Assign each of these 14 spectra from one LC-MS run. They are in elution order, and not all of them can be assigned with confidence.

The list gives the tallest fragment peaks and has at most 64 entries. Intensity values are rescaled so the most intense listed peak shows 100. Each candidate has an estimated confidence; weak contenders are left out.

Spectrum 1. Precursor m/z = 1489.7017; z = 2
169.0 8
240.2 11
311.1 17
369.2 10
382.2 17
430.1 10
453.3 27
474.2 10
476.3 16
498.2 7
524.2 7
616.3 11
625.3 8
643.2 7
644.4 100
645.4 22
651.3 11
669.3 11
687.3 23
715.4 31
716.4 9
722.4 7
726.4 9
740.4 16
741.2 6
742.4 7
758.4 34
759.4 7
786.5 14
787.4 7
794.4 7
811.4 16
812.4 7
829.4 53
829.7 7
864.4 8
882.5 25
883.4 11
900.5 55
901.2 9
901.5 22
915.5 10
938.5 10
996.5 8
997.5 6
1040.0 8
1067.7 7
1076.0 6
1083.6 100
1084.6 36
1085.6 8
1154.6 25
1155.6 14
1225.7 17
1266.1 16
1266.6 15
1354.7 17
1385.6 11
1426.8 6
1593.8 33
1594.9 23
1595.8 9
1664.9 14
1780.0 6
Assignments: y4 (476.3) | y6 +PA (644.4) | y7 +A (715.4) | y8 +A (786.5) | y9 +E (915.5) | y11 +PA (1083.6) | y12 +A (1154.6) | y13 +A (1225.7) | y14 +E (1354.7) | y17 +PAA (1593.8) | y18 +A (1664.9) | y19 +D (1780.0) | y22^2+ +PTT (1040.0) | y28^2+ (1266.1) | b7 (616.3) | b8 +A (687.3) | b9 +A (758.4) | b10 +A (829.4) | b11 +A (900.5) | b12 +P (997.5) | b16 (1385.6) | b5-H2O (430.1) | b8-H2O (669.3) | b9-H2O (740.4) | b10-H2O (811.4) | b11-H2O (882.5) | y6 iso1 (645.4) | y7 iso1 (716.4) | b9-H2O iso1 (741.2) | b9 iso1 (759.4) | y8 iso1 (787.4) | b11-H2O iso1 (883.4) | y11 iso1 (1084.6) | y12 iso1 (1155.6) | y17 iso1 (1594.9)
Rank 1: SSSDAPAAAAAPTTDAPAAEAAPAEAAPAAEEK
Estimated confidence: confident, 99%
Error: +3.3 ppm | Stretches of unproven order: S1-A5, P6-A7, P17-A19, P23-A24, P28-A29, A30-K33

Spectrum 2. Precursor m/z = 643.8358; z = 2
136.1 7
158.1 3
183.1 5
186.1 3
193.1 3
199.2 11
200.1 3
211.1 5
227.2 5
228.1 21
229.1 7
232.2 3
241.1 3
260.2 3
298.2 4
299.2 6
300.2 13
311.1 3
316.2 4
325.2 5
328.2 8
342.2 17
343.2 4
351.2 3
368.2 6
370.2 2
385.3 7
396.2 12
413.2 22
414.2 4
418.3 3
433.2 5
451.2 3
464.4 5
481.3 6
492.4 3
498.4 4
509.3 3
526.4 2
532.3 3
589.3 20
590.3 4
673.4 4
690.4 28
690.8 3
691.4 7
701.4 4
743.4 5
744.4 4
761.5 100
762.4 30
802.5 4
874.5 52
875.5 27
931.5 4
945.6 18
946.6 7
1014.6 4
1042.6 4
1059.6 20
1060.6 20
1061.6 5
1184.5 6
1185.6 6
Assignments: y2 +GR (232.2) | y3 +W (418.3) | y4 +N (532.3) | y5 +G (589.3) | y6 +T (690.4) | y7 +A (761.5) | y8 +I (874.5) | y9 +A (945.6) | y10 +N (1059.6) | b2 +LN (228.1) | b3 +N (342.2) | b4 +A (413.2) | b5 +I (526.4) | y1-NH3 (158.1) | y6-NH3 (673.4) | y7-H2O (743.4) | y10-NH3 (1042.6) | b2-NH3 (211.1) | b3-NH3 (325.2) | b4-NH3 (396.2) | b5-NH3 (509.3) | a4 (385.3) | a5 (498.4) | b4 iso1 (414.2) | y5 iso1 (590.3) | y7 iso1 (762.4) | y8 iso1 (875.5) | y9 iso1 (946.6)
Rank 1: LNNAIATGNWGR
Estimated confidence: confident, 99%
Error: +3.4 ppm | Stretches of unproven order: L1-N2, G11-R12

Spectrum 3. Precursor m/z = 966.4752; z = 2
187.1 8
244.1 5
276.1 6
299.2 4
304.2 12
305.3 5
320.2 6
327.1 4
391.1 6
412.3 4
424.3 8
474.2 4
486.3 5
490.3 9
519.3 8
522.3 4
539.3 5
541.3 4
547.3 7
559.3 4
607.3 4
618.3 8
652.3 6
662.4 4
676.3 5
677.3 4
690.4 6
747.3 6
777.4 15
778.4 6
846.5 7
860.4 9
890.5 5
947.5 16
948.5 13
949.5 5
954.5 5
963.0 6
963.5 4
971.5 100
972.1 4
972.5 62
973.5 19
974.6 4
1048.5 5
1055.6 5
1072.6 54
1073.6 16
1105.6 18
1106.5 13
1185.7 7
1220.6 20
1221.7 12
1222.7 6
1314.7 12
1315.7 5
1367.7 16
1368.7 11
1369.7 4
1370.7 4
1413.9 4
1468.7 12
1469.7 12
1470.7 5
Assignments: y4 (490.3) | y6 +TV (690.4) | y8 +GV (846.5) | y10 +PE (1072.6) | y11 +I (1185.7) | y12 +E (1314.7) | y13 +V (1413.9) | b2 +M[+15.9949]Q (276.1) | b3 +D (391.1) | b4 +Q (519.3) | b5 +V (618.3) | b6 +E (747.3) | b7 +I (860.4) | y2-NH3 (244.1) | y10-NH3 (1055.6) | y10 iso1 (1073.6)
Rank 1: M[+15.9949]QDQVEIPEGVTVTQNK
Estimated confidence: confident, 99%
Error: +2.7 ppm | Stretches of unproven order: M1-Q2, P8-E9, G10-V11, T12-V13, T14-K17

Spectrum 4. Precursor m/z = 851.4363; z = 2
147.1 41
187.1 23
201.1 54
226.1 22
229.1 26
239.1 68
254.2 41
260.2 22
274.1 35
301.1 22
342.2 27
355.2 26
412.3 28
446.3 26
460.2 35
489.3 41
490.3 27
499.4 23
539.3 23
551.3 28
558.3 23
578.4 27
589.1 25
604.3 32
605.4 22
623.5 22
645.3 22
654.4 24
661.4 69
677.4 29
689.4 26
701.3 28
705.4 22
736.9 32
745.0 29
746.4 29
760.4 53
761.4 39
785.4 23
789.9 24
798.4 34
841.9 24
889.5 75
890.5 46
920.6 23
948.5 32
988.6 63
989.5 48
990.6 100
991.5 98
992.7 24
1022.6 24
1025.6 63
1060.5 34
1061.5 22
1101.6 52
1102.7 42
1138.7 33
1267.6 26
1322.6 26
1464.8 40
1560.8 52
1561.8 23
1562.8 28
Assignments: y1 +K (147.1) | y5 (551.3) | y7 +SC[+57.0215] (798.4) | y9 +NL (1025.6) | y10 +L (1138.7) | y11 +E (1267.6) | b2 +VT (201.1) | b6 (677.4) | b3-H2O (254.2)
Rank 1: VTAYELNLSC[+57.0215]PHVAK
Estimated confidence: probable, 90%
Error: +1.4 ppm | Stretches of unproven order: V1-T2, A3-Y4, N7-L8, S9-C10, P11-A14

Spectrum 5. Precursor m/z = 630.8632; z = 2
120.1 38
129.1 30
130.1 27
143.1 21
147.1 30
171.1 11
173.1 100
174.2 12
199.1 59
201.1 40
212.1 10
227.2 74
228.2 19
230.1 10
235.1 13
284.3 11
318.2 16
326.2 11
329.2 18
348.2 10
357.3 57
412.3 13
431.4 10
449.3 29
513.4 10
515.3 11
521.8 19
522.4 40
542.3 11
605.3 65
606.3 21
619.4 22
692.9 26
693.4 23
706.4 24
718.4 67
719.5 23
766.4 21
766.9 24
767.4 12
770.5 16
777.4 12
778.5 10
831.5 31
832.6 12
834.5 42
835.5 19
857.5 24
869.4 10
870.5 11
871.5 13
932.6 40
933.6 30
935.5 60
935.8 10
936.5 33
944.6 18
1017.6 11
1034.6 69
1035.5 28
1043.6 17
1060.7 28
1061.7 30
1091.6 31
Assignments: y1 +K (147.1) | y4 +GSG (348.2) | y5 +T (449.3) | y7 +GV (605.3) | y8 +L (718.4) | y9 +L (831.5) | y10 +T (932.6) | y11 +Q (1060.7) | b2 +TV (201.1) | b3 +Q (329.2) | y1-H2O (129.1) | b4-H2O (412.3) | a2 (173.1) | a5 (515.3) | y7 iso1 (606.3) | y8 iso1 (719.5) | y9 iso1 (832.6) | y10 iso1 (933.6)
Rank 1: TVQTLLGVTGSGK
Estimated confidence: confident, 99%
Error: +2.6 ppm | Stretches of unproven order: T1-V2, G7-V8, G10-G12

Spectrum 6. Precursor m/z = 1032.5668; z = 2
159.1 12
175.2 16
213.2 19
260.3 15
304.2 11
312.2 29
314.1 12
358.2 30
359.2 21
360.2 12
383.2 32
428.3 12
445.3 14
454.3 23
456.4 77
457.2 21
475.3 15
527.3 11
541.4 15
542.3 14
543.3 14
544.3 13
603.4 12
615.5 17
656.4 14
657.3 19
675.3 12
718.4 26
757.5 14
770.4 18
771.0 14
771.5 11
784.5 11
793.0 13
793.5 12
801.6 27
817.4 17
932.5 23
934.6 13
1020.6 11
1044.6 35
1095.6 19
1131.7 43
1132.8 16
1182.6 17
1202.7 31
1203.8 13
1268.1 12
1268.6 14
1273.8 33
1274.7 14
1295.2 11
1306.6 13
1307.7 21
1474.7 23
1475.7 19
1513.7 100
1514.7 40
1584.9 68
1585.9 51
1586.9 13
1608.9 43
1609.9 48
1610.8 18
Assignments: y1 +R (175.2) | y3 +AL (359.2) | y4 +P (456.4) | y7 +SVD (757.5) | b11 (1095.6) | b13 +PD (1307.7) | b16 +SVD (1608.9) | y4 iso1 (457.2) | b16 iso1 (1609.9)
Rank 1: GNVIVLGATNRPDSVDPALR
Estimated confidence: probable, 90%
Error: +3.2 ppm | Stretches of unproven order: G1-R11, P12-D13, S14-D16, A18-L19

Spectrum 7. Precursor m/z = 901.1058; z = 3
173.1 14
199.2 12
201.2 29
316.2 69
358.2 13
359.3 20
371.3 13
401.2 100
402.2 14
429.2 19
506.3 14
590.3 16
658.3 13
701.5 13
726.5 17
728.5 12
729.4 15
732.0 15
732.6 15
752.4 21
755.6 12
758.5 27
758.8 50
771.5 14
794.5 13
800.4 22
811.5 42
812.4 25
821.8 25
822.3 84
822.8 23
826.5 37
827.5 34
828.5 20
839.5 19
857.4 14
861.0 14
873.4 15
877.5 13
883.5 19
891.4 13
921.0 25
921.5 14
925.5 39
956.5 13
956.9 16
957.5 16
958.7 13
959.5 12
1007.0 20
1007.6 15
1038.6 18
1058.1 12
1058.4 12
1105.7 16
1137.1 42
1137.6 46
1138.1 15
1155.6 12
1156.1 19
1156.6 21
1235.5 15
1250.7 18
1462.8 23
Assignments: y3 +PSR (359.3) | y4 +F (506.3) | y7 +PHA (811.5) | y8 +N (925.5) | y9 +I (1038.6) | y11 +VL (1250.7) | y13 +PD (1462.8) | y13^2+ (732.0) | y17^2+ (921.0) | y18^2+ +A (956.9) | y19^2+ +T (1007.0) | y21^2+ +PY (1137.1) | y21^3+ (758.8) | b2 +AE (201.2) | b3 +D (316.2) | b4 +L (429.2) | b14^2+ (726.5) | y7-NH3 (794.5) | a2 (173.1) | a4 (401.2) | y16^2+ or y24^3+ (877.5) | y7 iso1 (812.4)
Rank 1: AEDLPYTASGM[+15.9949]SPDVLINPHAFPSR
Estimated confidence: confident, 99%
Error: +3.8 ppm | Stretches of unproven order: A1-E2, P5-Y6, S9-S12, P13-D14, V15-L16, P19-A21, P23-R25

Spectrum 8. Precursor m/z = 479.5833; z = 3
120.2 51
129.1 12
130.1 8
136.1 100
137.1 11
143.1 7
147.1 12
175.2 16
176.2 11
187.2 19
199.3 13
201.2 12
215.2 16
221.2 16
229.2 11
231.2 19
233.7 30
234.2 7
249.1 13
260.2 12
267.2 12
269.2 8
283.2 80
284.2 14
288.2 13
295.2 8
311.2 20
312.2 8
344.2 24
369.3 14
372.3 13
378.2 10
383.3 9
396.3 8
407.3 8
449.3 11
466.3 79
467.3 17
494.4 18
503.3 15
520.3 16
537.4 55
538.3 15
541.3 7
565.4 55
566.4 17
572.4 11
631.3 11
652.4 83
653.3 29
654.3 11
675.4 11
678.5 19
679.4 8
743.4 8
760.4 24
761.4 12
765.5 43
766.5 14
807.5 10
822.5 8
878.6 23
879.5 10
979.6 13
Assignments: y1 +R (175.2) | y3 +GH (369.3) | y4 +P (466.3) | y4^2+ (233.7) | y5 +A (537.4) | y5^2+ (269.2) | y6 +D (652.4) | y7 +I (765.5) | y7^2+ (383.3) | y8 +L (878.6) | y9 +T (979.6) | b2 +YF (311.2) | y2-NH3 (295.2) | y4-NH3 (449.3) | y5-NH3 (520.3) | b4-H2O (541.3) | a2 (283.2) | immonium F (120.2) | immonium Y (136.1) | y4 iso1 (467.3) | y5 iso1 (538.3) | y6 iso1 (653.3) | y7 iso1 (766.5) | y8 iso1 (879.5)
Rank 1: YFFTLIDAPGHR
Estimated confidence: confident, 99%
Error: +2.2 ppm | Stretches of unproven order: Y1-F2, G10-H11

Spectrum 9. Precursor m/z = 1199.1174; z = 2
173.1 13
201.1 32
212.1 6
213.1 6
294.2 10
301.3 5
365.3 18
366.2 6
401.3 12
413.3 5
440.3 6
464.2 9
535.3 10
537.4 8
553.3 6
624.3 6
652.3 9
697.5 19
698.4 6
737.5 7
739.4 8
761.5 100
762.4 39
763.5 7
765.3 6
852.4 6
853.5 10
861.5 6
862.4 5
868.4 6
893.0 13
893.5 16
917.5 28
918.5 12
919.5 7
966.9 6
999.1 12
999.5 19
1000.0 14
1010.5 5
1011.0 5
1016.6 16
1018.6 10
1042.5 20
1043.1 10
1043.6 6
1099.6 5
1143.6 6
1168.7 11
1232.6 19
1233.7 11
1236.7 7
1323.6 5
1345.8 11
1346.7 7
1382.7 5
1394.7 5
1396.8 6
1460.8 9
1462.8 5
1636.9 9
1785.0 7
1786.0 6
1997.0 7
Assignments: y2 +M[+15.9949]K (294.2) | y3 +A (365.3) | y4 +V (464.2) | y5 +A (535.3) | y7 +PE (761.5) | y9 +GV (917.5) | y10 +V (1016.6) | y12 +SE (1232.6) | y13 +L (1345.8) | y14 +D (1460.8) | y17 +PNL (1785.0) | y17^2+ (893.0) | y19 +PD (1997.0) | y19^2+ (999.1) | y20^2+ +S (1042.5) | b2 +TV (201.1) | b4 +IS (401.3) | b16 (1636.9) | b14-H2O (1462.8) | a2 (173.1) | y3 iso1 (366.2) | y7 iso1 (762.4) | y9 iso1 (918.5) | y12 iso1 (1233.7) | y13 iso1 (1346.7) | y17 iso1 (1786.0)
Rank 1: TVISPDPNLDLSEVGVPEAVAM[+15.9949]K
Estimated confidence: confident, 99%
Error: +2.4 ppm | Stretches of unproven order: T1-V2, P5-D6, P7-L9, S12-E13, G15-V16, P17-E18, M22-K23

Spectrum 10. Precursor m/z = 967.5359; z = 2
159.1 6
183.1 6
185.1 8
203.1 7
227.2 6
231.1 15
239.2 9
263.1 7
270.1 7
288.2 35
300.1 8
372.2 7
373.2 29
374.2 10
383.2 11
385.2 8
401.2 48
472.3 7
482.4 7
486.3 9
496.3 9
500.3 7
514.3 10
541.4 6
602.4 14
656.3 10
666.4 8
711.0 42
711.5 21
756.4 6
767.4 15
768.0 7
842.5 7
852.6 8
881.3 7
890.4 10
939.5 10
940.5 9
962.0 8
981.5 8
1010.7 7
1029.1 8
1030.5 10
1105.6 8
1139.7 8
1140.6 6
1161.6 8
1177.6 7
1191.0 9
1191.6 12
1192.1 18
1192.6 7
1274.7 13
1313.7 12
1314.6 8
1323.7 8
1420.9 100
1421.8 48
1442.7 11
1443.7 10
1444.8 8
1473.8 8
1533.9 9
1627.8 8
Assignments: y8 (852.6) | y10 +SA (1010.7) | y11 +E (1139.7) | y13 +AL (1323.7) | y14 +P (1420.9) | y14^2+ (711.0) | y15 +I (1533.9) | b2 +TE (231.1) | b3 +G (288.2) | b4 +I (401.2) | b5 +I (514.3) | b3-H2O (270.1) | b4-H2O (383.2) | b5-H2O (496.3) | a2 (203.1) | a4 (373.2) | a5 (486.3) | a12 (1191.6) | a8 or y15^2+ (767.4) | y11 iso1 (1140.6) | y14 iso1 (1421.8)
Rank 1: TEGIIPALESAHAIAEAIK
Estimated confidence: probable, 85%
Error: +2.7 ppm | Stretches of unproven order: T1-E2, A7-L8, S10-A11, H12-K19

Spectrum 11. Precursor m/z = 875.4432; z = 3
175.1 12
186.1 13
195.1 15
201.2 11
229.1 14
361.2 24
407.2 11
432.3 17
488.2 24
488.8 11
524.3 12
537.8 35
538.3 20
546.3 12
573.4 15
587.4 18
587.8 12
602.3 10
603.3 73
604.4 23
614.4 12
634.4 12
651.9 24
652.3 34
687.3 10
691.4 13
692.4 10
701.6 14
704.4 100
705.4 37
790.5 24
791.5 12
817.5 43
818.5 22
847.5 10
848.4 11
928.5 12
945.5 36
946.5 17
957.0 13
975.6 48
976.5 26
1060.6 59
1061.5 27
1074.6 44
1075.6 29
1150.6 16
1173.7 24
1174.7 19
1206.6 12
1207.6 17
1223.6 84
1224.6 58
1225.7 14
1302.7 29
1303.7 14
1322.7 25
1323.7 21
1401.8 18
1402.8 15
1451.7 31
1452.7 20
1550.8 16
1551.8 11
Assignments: y1 +R (175.1) | y3 +GE (361.2) | y4 +A (432.3) | y5 +N (546.3) | y6 +G (603.3) | y7 +T (704.4) | y8 +L (817.5) | y9 +Q (945.5) | y10 +D (1060.6) | y11 +Y (1223.6) | y12 +V (1322.7) | y13 +E (1451.7) | y14 +V (1550.8) | b2 +GH (195.1) | b7 (634.4) | b8 +G (691.4) | b9 +V (790.5) | b10 +G (847.5) | b11 +Q (975.6) | b11^2+ (488.2) | b12 +V (1074.6) | b12^2+ (537.8) | b13 +V (1173.7) | b13^2+ (587.4) | b14 +E (1302.7) | b14^2+ (652.3) | b15 +V (1401.8) | b15^2+ (701.6) | y7-NH3 (687.3) | y9-NH3 (928.5) | y11-NH3 or y24-H2O^2+ (1206.6) | y6 iso1 (604.4) | y7 iso1 (705.4) | b9 iso1 (791.5) | y8 iso1 (818.5) | y9 iso1 (946.5) | b11 iso1 (976.5) | y10 iso1 (1061.5) | b12 iso1 (1075.6) | b13 iso1 (1174.7) | y11 iso1 (1224.6) | b14 iso1 (1303.7) | y12 iso1 (1323.7) | b15 iso1 (1402.8) | y13 iso1 (1452.7) | y14 iso1 (1551.8)
Rank 1: GHPIGATGVGQVVEVYDQLTGNAGER
Estimated confidence: confident, 99%
Error: +3.3 ppm | Stretches of unproven order: G1-H2, P3-T7, G24-E25

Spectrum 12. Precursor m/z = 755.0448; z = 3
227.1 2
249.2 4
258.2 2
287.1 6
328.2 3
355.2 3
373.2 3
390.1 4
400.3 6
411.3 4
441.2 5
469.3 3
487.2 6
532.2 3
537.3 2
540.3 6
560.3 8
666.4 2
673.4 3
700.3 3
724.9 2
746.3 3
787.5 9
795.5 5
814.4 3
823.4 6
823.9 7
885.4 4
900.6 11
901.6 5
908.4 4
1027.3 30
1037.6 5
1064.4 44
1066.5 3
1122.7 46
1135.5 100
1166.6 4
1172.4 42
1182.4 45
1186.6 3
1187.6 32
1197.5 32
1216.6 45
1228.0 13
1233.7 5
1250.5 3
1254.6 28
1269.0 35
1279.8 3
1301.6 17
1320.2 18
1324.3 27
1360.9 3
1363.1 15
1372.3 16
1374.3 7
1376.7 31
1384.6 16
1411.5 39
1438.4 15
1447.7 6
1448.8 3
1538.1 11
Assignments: y3 +NEK (390.1) | y5 +GL (560.3) | y7 +NL (787.5) | y8 +L (900.6) | y12 (1360.9) | y13^2+ +M (746.3) | y15^2+ +PG (823.4) | b4 (287.1) | b5 +I (400.3) | b6 +S (487.2) | b13 (1250.5) | y2-H2O (258.2) | y3-NH3 (373.2) | y15-H2O^2+ (814.4) | b6-H2O (469.3) | b10-H2O (885.4) | y8 iso1 (901.6)
Rank 1: SGAAISMPGMMDTILNLGLNEK
Estimated confidence: probable, 90%
Error: +3.0 ppm | Stretches of unproven order: S1-A4, P8-G9, M11-T13, N16-L17, G18-L19, N20-K22

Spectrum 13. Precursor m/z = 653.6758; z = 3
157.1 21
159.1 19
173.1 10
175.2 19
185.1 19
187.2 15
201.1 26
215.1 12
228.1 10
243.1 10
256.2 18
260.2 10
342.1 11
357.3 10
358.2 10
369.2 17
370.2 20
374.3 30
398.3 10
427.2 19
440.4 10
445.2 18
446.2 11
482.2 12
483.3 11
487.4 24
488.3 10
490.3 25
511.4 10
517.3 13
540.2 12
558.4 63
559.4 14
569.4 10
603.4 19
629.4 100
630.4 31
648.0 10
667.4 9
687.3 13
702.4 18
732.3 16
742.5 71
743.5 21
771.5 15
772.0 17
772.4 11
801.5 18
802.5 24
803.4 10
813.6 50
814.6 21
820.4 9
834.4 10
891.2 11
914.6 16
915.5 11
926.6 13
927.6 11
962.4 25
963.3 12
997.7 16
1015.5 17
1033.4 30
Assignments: y2 +LK (260.2) | y3 +N (374.3) | y4 +I (487.4) | y5 +A (558.4) | y6 +A (629.4) | y7 +I (742.5) | y8 +A (813.6) | y9 +L (926.6) | y10 +A (997.7) | b7 (820.4) | b9 +AA (962.4) | b10 +A (1033.4) | b10^2+ (517.3) | y3-NH3 (357.3) | b4-H2O (445.2) | b6-H2O (687.3) | b10-H2O (1015.5) | p-H2O^3+ (648.0) | y4 iso1 (488.3) | y5 iso1 (559.4) | y6 iso1 (630.4) | y7 iso1 (743.5) | y8 iso1 (814.6) | b9 iso1 (963.3)
Rank 1: EDMSLEDAAALAIAAINLK
Estimated confidence: confident, 99%
Error: +1.3 ppm | Stretches of unproven order: E1-D7, L18-K19

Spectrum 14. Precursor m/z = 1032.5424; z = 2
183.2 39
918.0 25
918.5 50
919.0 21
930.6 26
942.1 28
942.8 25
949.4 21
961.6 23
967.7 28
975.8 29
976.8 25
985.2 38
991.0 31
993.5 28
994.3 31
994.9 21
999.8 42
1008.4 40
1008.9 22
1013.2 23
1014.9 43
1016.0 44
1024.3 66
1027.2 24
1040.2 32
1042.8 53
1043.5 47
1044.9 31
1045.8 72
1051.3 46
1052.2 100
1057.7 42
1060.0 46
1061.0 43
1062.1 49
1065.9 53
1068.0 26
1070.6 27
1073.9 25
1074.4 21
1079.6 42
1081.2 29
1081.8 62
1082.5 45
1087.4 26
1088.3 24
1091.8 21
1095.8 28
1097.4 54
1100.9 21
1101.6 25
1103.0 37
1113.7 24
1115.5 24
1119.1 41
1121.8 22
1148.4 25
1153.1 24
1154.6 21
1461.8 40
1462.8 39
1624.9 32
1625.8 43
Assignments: y8 (930.6) | y13 (1461.8) | y14 +Y (1624.9) | y16^2+ +PI (918.0) | y13 iso1 (1462.8)
Rank 1: GTAPIYSDDITELIDLLSK
Estimated confidence: possible, 60%

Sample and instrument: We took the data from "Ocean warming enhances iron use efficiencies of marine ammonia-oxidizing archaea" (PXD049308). Sample: Nitrosopumilus maritimus SCM1. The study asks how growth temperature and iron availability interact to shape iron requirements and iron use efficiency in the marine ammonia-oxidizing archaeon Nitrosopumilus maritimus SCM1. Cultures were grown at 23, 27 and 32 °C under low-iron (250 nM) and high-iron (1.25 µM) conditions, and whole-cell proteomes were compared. Mid-exponential cells; proteins extracted by modified bead-beating method, trypsin digested; LC-MS/MS on Dionex nanoLC coupled to Thermo Orbitrap Fusion. Sample details: strain: SCM1; material: whole cells; medium: trace metal clean medium with 1 mM ammonia. Proteolytic enzyme: trypsin. The mass spectrometer used for acquisition was Orbitrap Fusion. The fragment scans are low resolution (about ±0.5 m/z).